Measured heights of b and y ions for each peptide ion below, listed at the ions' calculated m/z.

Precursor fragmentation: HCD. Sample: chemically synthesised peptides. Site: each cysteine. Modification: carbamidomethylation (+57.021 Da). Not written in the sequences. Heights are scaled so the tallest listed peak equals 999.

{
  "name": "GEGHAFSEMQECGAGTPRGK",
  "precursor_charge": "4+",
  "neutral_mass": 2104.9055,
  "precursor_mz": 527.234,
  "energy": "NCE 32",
  "mass_to_charge": [147.113,187.071,204.134,229.148,308.182,343.648,343.701,372.212,381.152,387.521,408.170,431.201,452.227,457.288,473.690,516.748,537.719,558.336,580.777,599.257,602.240,615.357,646.298,686.289,686.394,710.819,743.416,815.332,903.447,946.372,1032.489],
  "rel_int": [135,220,82,60,110,32,109,368,88,31,130,194,829,824,111,747,84,142,798,390,43,784,509,242,213,100,518,999,208,267,77],
  "assignment": ["y1","b2","y2","y4++","y6++","b7++","y7++","y8++","b4","y11+++","b8++","y12+++","y9++","y4","b9++","y10++","b10++","y5","y11++","b6","b11++","y6","y12++","b7","y7","y13++","y8","b8","y9","b9","y10"]
}

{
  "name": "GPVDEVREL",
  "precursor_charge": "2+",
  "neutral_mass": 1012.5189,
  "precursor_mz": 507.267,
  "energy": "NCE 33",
  "mass_to_charge": [132.102,155.081,254.150,369.177,417.246,441.719,478.756,516.314,645.357,753.389,760.384,859.452,882.432],
  "rel_int": [16,547,66,41,76,8,108,232,271,15,999,503,14],
  "assignment": ["y1","b2","b3","b4","y3","b8++","y8++","y4","y5","b7","y6","y7","b8"]
}

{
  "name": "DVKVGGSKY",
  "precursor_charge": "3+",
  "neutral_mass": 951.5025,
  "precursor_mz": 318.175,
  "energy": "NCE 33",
  "mass_to_charge": [182.081,199.108,227.618,310.176,369.711,397.208,454.230,511.251,610.320],
  "rel_int": [586,95,149,846,344,496,454,999,533],
  "assignment": ["y1","y3++","y4++","y2","y7++","y3","y4","y5","y6"]
}

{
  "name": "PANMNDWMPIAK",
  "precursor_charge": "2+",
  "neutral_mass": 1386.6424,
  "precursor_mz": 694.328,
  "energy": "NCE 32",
  "mass_to_charge": [147.113,169.097,218.150,283.140,331.234,414.181,428.287,528.224,559.327,643.250,745.407,829.330,860.433,960.370,974.476,1057.423,1105.517,1219.560,1290.597],
  "rel_int": [165,311,387,437,46,65,999,32,175,112,149,88,118,117,173,10,115,139,118],
  "assignment": ["y1","b2","y2","b3","y3","b4","y4","b5","y5","b6","y6","b7","y7","b8","y8","b9","y9","y10","y11"]
}

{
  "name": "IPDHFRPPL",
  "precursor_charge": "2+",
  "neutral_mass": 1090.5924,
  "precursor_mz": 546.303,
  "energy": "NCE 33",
  "mass_to_charge": [132.102,211.144,229.155,326.171,326.207,383.722,432.230,441.235,463.230,480.756,482.309,489.761,629.377,766.436,881.463,978.516],
  "rel_int": [61,31,73,35,164,512,31,212,25,226,108,999,351,318,296,202],
  "assignment": ["y1","b2","y2","b3","y3","y6++","b7++","y7++","b4","b8++","y4","y8++","y5","y6","y7","y8"]
}

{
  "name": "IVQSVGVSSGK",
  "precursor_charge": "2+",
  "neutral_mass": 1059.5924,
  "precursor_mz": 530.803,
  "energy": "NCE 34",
  "mass_to_charge": [147.113,204.134,213.160,291.166,317.182,341.218,360.698,378.198,424.727,428.250,474.261,477.267,527.319,534.288,584.340,633.357,720.389,848.447,947.516],
  "rel_int": [79,168,588,310,41,173,4,968,60,54,16,165,4,999,7,359,870,612,158],
  "assignment": ["y1","y2","b2","y3","y7++","b3","y8++","y4","y9++","b4","y10++","y5","b5","y6","b6","y7","y8","y9","y10"]
}

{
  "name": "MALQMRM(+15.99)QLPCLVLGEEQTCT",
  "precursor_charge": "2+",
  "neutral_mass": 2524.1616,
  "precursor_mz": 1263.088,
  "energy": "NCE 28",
  "mass_to_charge": [203.085,280.096,316.169,381.144,444.228,509.202,575.268,608.804,638.245,688.819,731.369,745.361,767.288,794.895,824.309,878.405,879.948,937.393,944.469,1006.463,1036.462,1119.547,1149.546,1216.600,1376.631,1406.629,1489.715,1519.713,1588.783,1701.867,1758.889,1887.931],
  "rel_int": [51,232,45,222,16,133,19,12,59,57,126,78,19,76,117,56,14,278,18,135,50,999,28,20,52,254,109,11,233,207,34,40],
  "assignment": ["b2","y2","b3","y3","b4","y4","b5","b10++","y5","b11++","b6","b12++","y6","b13++","y7","b7","b15++","y8","b16++","b8","y9","b9","y10","b10","b11","y12","b12","y13","b13","b14","b15","b16"]
}

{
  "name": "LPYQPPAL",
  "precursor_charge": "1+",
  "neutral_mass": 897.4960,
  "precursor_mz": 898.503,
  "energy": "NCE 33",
  "mass_to_charge": [132.102,203.139,211.144,300.192,374.207,397.245,502.266,525.303,599.319,696.372,767.409,785.419],
  "rel_int": [4,14,73,213,60,999,117,6,14,3,7,9],
  "assignment": ["y1","y2","b2","y3","b3","y4","b4","y5","b5","b6","b7","y7"]
}

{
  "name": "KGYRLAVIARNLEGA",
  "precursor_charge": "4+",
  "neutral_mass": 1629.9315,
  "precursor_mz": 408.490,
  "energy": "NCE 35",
  "mass_to_charge": [147.076,186.124,253.148,309.690,345.208,376.905,394.742,414.919,451.285,452.614,486.803,495.628,505.288,514.635,564.854,621.875,678.417,689.409,742.938,771.449,788.478,901.562],
  "rel_int": [999,16,13,17,127,67,199,419,86,279,20,137,17,41,63,317,123,72,33,105,80,11],
  "assignment": ["y2","b2","b4++","b5++","b6++","b10+++","b7++","b11+++","b8++","b12+++","b9++","b13+++","b4","b14+++","b10++","b11++","b12++","b6","b13++","b14++","b7","b8"]
}

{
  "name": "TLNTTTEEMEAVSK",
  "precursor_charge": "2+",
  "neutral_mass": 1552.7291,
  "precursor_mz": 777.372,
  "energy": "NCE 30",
  "mass_to_charge": [147.113,215.139,234.145,329.182,333.213,404.250,430.230,531.277,533.293,664.333,670.306,793.376,922.419,1023.466,1124.514,1225.562,1339.605],
  "rel_int": [172,772,538,288,179,267,180,22,182,270,31,349,461,999,981,420,662],
  "assignment": ["y1","b2","y2","b3","y3","y4","b4","b5","y5","y6","y12++","y7","y8","y9","y10","y11","y12"]
}

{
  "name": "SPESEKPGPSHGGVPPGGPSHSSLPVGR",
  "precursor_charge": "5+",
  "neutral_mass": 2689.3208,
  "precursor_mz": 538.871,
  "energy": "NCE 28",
  "mass_to_charge": [175.119,185.092,214.634,232.140,314.135,331.209,365.196,378.182,397.519,401.167,416.555,426.738,428.262,448.905,470.254,518.780,541.346,547.291,552.266,567.265,575.802,595.775,624.328,626.990,628.378,645.998,658.304,659.313,672.855,673.820,678.349,688.324,715.410,722.347,755.357,820.403,852.469,939.501,1093.575,1150.596],
  "rel_int": [18,80,52,24,53,17,7,8,12,26,68,33,237,553,6,46,37,78,16,46,238,34,999,8,87,10,25,29,446,686,49,8,135,7,6,22,32,12,6,7],
  "assignment": ["y1","b2","y4++","y2","b3","y3","y11+++","b7++","b12+++","b4","y13+++","y8++","y4","y14+++","y9++","y10++","y5","y11++","b18+++","b11++","y12++","b12++","y13++","y20+++","y6","y21+++","b6","b21+++","y14++","b14++","y22+++","b22+++","y7","b15++","b7","b26+++","y8","y9","y11","y12"]
}

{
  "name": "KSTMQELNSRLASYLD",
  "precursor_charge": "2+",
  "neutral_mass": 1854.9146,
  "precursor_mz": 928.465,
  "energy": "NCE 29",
  "mass_to_charge": [216.134,247.129,317.182,410.192,448.222,576.281,588.296,644.838,680.356,705.324,723.872,805.404,818.408,837.446,861.946,864.417,924.479,1038.521,1151.605,1280.648,1359.705,1408.707],
  "rel_int": [120,204,76,54,69,83,46,132,478,157,381,790,93,83,999,53,185,367,344,238,100,195],
  "assignment": ["b2","y2","b3","y3","b4","b5","b10++","b11++","b12++","b6","b13++","b14++","b7","y7","b15++","y15++","y8","y9","y10","y11","b12","y12"]
}